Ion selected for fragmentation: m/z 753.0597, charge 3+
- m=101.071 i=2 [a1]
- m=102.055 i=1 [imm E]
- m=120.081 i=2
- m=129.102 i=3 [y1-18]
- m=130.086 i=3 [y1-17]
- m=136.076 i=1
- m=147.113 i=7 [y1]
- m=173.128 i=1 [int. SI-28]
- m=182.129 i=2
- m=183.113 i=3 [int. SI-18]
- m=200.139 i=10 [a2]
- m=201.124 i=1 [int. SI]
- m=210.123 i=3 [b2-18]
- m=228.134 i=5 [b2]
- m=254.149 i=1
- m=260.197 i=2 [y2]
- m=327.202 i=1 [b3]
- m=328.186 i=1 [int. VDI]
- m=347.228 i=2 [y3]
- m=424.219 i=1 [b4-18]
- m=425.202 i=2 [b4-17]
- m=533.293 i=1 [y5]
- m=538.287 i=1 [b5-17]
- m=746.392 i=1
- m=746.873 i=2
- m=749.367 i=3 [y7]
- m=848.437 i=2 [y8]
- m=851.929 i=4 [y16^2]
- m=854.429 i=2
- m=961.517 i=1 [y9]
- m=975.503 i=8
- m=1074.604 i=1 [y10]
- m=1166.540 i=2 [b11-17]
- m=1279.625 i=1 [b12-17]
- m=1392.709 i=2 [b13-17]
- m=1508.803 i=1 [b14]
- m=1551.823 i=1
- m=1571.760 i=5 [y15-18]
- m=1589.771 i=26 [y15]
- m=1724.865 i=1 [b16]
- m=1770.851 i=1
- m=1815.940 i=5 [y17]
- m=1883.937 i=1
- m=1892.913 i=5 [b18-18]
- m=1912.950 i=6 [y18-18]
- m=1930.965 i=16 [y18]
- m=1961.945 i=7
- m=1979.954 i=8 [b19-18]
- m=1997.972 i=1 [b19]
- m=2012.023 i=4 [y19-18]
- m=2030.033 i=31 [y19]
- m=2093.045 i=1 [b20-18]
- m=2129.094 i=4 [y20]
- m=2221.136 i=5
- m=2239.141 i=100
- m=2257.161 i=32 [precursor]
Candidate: QVVDIIPPGPELLVSEGESIK with a calcium ion in place of two protons (+37.947 Da); the site is not settled
Estimated confidence: 90%
Measured neutral mass: 2256.157 Da

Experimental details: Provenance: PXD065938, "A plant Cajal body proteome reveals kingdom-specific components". This one is from Nicotiana benthamiana. Sample details: material: leaf nuclear fractions and isolated Cajal bodies; extract: fluorescence-activated sorted nuclei and particles, crosslink reversed; method: label-free, Orbitrap Exploris 480, top20 HCD; pooled peak list. The digest was prepared with trypsin. Where isotope peaks gave a fragment's charge, it was converted to its singly charged m/z.